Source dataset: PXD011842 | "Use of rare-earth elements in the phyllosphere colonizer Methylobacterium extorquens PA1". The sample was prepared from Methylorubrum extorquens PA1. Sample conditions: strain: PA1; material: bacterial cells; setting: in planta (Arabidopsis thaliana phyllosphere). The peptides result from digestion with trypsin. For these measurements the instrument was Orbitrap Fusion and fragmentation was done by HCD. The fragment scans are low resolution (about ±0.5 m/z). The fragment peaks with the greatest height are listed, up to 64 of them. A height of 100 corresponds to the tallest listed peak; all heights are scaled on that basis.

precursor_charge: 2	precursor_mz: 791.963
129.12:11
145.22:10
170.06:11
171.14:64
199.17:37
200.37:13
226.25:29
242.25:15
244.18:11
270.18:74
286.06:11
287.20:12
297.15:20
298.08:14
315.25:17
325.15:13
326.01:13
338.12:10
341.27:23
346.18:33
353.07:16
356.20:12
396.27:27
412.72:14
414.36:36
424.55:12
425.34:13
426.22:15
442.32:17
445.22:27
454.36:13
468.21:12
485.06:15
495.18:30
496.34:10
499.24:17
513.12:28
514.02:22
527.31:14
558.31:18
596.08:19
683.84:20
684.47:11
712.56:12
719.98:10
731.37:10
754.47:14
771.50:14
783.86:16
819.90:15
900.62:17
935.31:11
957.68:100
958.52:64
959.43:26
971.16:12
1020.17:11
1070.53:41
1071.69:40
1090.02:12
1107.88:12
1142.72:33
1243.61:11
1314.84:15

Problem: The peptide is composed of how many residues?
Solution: Peptide length = 17 residues.

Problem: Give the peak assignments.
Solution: y10 at 957.68; b3 at 270.18; y10 M+1 at 958.52; a2 at 171.14; y11 at 1070.53; b2 at 199.17; a5 at 414.36; y4 at 346.18; b6-H2O at 495.18; b6 at 513.12; y5 at 445.22; b4 at 341.27; y6 at 558.31; y9 at 900.62; b5 at 442.32; a3 at 242.25; y8 at 771.50; y8-NH3 at 754.47; y1-H2O at 129.12; b6-H2O M+1 at 496.34

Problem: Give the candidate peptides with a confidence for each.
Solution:
- VVAATAIGENVLVAGAK	0.99

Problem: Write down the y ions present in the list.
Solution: y4, y5, y6, y8, y9, y10 and y11.

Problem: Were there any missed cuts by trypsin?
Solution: No missed sites.